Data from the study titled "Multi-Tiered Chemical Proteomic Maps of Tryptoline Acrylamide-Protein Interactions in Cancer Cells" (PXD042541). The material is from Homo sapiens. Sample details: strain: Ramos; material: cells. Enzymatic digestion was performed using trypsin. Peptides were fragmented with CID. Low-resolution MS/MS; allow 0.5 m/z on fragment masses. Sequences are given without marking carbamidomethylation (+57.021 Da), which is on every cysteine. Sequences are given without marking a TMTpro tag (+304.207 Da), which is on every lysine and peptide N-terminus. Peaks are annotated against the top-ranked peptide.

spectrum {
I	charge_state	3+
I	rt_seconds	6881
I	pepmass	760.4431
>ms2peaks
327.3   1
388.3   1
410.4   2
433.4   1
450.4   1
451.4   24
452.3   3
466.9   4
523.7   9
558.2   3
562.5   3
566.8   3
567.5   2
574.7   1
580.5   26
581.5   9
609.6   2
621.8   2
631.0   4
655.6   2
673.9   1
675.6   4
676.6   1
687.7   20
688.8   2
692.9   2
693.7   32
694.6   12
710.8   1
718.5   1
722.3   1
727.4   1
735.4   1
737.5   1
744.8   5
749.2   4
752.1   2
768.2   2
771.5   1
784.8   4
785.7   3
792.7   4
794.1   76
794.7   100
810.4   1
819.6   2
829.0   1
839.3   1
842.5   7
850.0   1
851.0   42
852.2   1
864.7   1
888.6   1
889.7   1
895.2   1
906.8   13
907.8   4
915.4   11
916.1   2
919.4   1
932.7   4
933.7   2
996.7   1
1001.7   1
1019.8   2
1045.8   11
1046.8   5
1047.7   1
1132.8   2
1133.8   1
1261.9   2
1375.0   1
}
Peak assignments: 451.4 [y1]; 580.5 [y2]; 693.7 [y3]; 792.7 [y4]; 906.8 [y5]; 819.6 [b4]; 932.7 [b5]; 466.9 [b5^2]; 1045.8 [b6]; 523.7 [b6^2]; 1132.8 [b7]; 566.8 [b7^2]; 631.0 [b8^2]; 687.7 [b9^2]; 744.8 [b10^2]; 794.1 [b11^2]; 851.0 [b12^2]; 562.5 [y2-18]; 675.6 [y3-18]; 915.4 [b13^2 or y13-18^2]; 452.3 [y1 iso1]; 581.5 [y2 iso1]; 676.6 [y3-18 iso1]; 694.6 [y3 iso1]; 907.8 [y5 iso1]; 933.7 [b5 iso1]; 1046.8 [b6 iso1]; 1133.8 [b7 iso1]
Candidate peptides:
1. QQEELLSQLNVLEK (secure)
Molecular formula: C88[13C]14H173N21[15N]4O32
Theoretical neutral mass: 2278.3030 Da
Share of listed intensity explained: 65%
Bond coverage: 10 of 13
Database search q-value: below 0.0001
Organism: Homo sapiens
Precursor neutral mass: 2278.307 Da